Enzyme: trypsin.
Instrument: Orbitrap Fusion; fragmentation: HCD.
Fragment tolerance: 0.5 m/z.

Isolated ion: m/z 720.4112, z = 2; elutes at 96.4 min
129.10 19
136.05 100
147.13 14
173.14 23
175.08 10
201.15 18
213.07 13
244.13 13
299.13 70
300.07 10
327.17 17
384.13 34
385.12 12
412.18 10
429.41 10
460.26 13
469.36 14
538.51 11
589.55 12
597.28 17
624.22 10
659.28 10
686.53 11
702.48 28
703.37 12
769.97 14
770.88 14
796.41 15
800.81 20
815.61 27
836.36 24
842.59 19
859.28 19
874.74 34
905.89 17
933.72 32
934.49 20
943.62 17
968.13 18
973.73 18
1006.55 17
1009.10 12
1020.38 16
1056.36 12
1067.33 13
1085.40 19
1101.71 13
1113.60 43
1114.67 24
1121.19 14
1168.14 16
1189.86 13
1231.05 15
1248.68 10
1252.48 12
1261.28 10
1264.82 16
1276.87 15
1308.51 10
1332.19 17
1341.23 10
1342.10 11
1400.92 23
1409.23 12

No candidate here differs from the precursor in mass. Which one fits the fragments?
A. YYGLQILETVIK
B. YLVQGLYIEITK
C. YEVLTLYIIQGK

Chosen: A (YYGLQILETVIK). Series b and y, matched ions: 11 for A, 3 for B and 2 for C.

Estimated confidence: high
Peak identities: 129.10 (y1-H2O+), 147.13 (y1+), 299.13 (a2+), 327.17 (b2+), 384.13 (b3+), 385.12 (b3+ M+1), 460.26 (y4+), 469.36 (a4+), 589.55 (y5+), 597.28 (a5+), 702.48 (y6+), 703.37 (y6+ M+1), 815.61 (y7+), 943.62 (y8+), 1113.60 (y10+), 1114.67 (y10+ M+1), 1276.87 (y11+)